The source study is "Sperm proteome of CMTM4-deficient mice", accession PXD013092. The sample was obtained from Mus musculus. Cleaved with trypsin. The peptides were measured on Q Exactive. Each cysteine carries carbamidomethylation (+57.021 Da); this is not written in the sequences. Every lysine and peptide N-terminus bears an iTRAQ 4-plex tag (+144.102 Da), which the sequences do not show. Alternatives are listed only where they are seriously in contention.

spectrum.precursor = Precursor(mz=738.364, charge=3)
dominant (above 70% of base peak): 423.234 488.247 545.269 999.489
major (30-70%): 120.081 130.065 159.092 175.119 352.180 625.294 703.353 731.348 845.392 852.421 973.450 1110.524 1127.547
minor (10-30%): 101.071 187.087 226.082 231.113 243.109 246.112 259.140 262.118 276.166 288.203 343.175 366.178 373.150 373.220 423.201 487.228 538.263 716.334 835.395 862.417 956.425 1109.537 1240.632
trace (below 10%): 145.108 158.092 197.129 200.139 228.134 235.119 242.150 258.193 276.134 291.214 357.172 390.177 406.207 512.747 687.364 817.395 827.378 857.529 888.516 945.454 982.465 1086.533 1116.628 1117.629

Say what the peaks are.
y1 +R 175.119, y2 +T 276.166, y3 +F 423.234, y4 +D 538.263, y5 +S 625.294, y7 +NL 852.421, y8 +F 999.489, y9 +Q 1127.547, y10 +I 1240.632, b1 +L 258.193, b2 +D 373.220, b3 +D 488.247, b4 +G 545.269, b5 +W 731.348, b6 +N 845.392, b7 +Q 973.450, b8 +I 1086.533, y1-NH3 158.092, y2-NH3 259.140, y3-NH3 406.207, y7-NH3 835.395, y8-NH3 982.465, y9-H2O 1109.537, y9-NH3 1110.524, b6-H2O 827.378, b7-NH3 956.425, a5 703.353, a6 817.395, a7 945.454, internal-NL-CO 200.139, internal-NL 228.134, internal-QI 242.150, internal-NQ 243.109, internal-FN 262.118, internal-QF 276.134, internal-QFN 390.177, imm Q 101.071, imm F 120.081, imm W 159.092, intact tag 145.108

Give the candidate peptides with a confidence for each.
{"LDDGWNQIQFNLSDFTR": "high, 99%"}

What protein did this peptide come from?
Cilia- and flagella-associated protein 20 (Cfap20, Q8BTU1), residues 125 to 141.